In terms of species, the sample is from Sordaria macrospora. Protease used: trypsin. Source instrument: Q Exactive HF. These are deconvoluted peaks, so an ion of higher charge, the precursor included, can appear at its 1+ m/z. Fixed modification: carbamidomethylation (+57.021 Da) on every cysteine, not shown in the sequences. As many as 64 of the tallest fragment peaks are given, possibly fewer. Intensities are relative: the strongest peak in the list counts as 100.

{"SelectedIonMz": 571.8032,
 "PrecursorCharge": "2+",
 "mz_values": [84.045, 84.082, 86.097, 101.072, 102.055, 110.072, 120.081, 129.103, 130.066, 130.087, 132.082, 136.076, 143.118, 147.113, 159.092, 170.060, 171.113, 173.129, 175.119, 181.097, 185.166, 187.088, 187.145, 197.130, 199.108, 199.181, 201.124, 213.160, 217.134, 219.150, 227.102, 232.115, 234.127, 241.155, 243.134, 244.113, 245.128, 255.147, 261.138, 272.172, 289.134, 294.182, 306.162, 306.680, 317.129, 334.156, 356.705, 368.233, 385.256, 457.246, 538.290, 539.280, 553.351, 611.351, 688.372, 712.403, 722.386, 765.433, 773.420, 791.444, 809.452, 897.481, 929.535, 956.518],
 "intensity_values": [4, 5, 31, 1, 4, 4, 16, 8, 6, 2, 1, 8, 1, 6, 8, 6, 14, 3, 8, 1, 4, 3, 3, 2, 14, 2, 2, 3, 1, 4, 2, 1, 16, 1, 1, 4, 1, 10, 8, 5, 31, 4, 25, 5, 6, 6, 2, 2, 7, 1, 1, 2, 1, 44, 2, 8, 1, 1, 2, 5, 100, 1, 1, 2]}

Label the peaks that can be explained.
175.12 (y1 +R) | 272.17 (y2 +P) | 385.26 (y3 +L) | 611.35 (y5 +PE) | 712.40 (y6 +T) | 356.71 (y6++) | 809.45 (y7 +P) | 956.52 (y8 +F) | 334.16 (b2 +WF) | 255.15 (y2-NH3) | 368.23 (y3-NH3) | 791.44 (y7-H2O) | 306.16 (a2) | 171.11 (int. PT-CO) | 181.10 (int. PT-H2O) | 199.11 (int. PT) | 217.13 (int. FP-CO) | 227.10 (int. PE) | 243.13 (int. EL) | 245.13 (int. FP) | 538.29 (int. PTPEL) | 84.05 (imm E-H2O) | 86.10 (imm L/I) | 102.06 (imm E) | 120.08 (imm F) | 159.09 (imm W)

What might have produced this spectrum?
WFPTPELPR
Confidence in the match: confident

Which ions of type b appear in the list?
b2.

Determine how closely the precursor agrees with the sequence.
By calculation the m/z is 571.8033, which means an error of -0.2 ppm.

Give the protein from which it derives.
Uncharacterized protein (SMACR_07891, A0A8S8ZIW6), residues 224 to 232.